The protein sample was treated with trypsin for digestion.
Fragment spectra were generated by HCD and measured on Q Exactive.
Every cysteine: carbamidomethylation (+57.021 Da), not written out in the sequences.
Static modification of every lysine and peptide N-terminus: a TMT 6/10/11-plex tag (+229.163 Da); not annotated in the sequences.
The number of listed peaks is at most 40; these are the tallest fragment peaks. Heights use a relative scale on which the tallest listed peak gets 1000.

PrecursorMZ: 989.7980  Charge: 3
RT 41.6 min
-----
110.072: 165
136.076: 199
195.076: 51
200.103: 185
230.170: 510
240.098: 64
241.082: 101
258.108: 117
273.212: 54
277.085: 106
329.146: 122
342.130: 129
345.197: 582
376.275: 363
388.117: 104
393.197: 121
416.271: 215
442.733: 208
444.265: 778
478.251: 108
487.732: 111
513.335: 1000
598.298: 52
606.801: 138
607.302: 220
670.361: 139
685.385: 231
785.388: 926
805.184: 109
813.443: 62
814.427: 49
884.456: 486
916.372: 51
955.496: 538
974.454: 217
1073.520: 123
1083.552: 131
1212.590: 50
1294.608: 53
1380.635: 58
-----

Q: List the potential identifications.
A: DVPEDVAQEM[+15.9949]VESGYVCEGDHK (almost certain)

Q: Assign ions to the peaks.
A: 513.335: y2, 785.388: b5, 444.265: b2, 345.197: b1, 955.496: b7, 230.170: tag ion, 884.456: b6, 376.275: y1, 685.385: y4, 974.454: y6, 416.271: a2, 136.076: Imm-Y, 200.103: internal AQ, 110.072: Imm-H, 670.361: b4, 1083.552: b8, 342.130: internal PED, 1073.520: y7, 329.146: internal AQE, 258.108: internal QE, 487.732: y6^2+, 277.085: internal EM[+15.9949], 240.098: internal QE-H2O, 1380.635: y10, 1212.590: b9, 814.427: y5

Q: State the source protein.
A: Serine/threonine-protein kinase WNK1 (Wnk1, P83741), residues 531 to 552.

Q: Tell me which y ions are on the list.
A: y1, y2, y4, y5, y6, y7 and y10.